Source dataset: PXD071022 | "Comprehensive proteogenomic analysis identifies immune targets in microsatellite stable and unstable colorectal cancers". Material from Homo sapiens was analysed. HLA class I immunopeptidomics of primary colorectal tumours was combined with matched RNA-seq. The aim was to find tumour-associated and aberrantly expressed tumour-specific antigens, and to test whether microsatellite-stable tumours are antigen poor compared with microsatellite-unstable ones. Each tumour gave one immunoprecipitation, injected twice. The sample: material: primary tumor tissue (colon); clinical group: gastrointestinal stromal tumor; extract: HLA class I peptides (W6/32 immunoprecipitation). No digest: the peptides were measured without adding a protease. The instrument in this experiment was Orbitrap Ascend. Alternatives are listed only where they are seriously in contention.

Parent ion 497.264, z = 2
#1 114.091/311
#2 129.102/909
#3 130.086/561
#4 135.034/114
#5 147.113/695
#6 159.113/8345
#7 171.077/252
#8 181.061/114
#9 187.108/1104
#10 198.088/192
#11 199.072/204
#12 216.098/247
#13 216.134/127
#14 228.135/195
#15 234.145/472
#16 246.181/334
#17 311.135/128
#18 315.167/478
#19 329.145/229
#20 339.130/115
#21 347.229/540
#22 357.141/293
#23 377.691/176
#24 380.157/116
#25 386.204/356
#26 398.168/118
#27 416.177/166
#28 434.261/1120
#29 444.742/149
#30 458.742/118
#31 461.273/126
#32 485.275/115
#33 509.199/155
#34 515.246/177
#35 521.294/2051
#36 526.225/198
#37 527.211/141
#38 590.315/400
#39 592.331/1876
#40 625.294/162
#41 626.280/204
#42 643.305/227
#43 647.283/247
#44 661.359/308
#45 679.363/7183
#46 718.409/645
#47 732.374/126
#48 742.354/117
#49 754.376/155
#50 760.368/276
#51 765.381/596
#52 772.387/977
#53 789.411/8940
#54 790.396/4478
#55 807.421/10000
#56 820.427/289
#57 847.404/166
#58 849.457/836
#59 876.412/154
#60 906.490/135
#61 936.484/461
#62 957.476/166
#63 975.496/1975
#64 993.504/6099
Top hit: SVQSASSTVK (confidence 99%)
Mods: none; Share of listed intensity explained: 73%; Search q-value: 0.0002; Protein match: MAP7 domain-containing protein 3 (MAP7D3, Q8IWC1); Species: Homo sapiens; Observed mass: 992.513 Da
Ions assigned:
#1 114.091/311 unassigned
#2 129.102/909 y1-H2O+
#3 130.086/561 y1-NH3+
#4 135.034/114 unassigned
#5 147.113/695 y1+
#6 159.113/8345 a2+
#7 171.077/252 unassigned
#8 181.061/114 unassigned
#9 187.108/1104 b2+
#10 198.088/192 internal QS-H2O
#11 199.072/204 unassigned
#12 216.098/247 internal QS
#13 216.134/127 unassigned
#14 228.135/195 internal VQ
#15 234.145/472 unassigned
#16 246.181/334 y2+
#17 311.135/128 unassigned
#18 315.167/478 b3+
#19 329.145/229 unassigned
#20 339.130/115 unassigned
#21 347.229/540 y3+
#22 357.141/293 unassigned
#23 377.691/176 unassigned
#24 380.157/116 unassigned
#25 386.204/356 internal VQSA
#26 398.168/118 unassigned
#27 416.177/166 unassigned
#28 434.261/1120 y4+
#29 444.742/149 y9-H2O++
#30 458.742/118 unassigned
#31 461.273/126 unassigned
#32 485.275/115 unassigned
#33 509.199/155 unassigned
#34 515.246/177 unassigned
#35 521.294/2051 y5+
#36 526.225/198 unassigned
#37 527.211/141 unassigned
#38 590.315/400 unassigned
#39 592.331/1876 y6+
#40 625.294/162 unassigned
#41 626.280/204 unassigned
#42 643.305/227 unassigned
#43 647.283/247 unassigned
#44 661.359/308 y7-H2O+
#45 679.363/7183 y7+
#46 718.409/645 unassigned
#47 732.374/126 unassigned
#48 742.354/117 unassigned
#49 754.376/155 unassigned
#50 760.368/276 unassigned
#51 765.381/596 unassigned
#52 772.387/977 unassigned
#53 789.411/8940 y8-H2O+
#54 790.396/4478 y8-NH3+
#55 807.421/10000 y8+
#56 820.427/289 unassigned
#57 847.404/166 unassigned
#58 849.457/836 unassigned
#59 876.412/154 unassigned
#60 906.490/135 y9+
#61 936.484/461 unassigned
#62 957.476/166 unassigned
#63 975.496/1975 unassigned
#64 993.504/6099 unassigned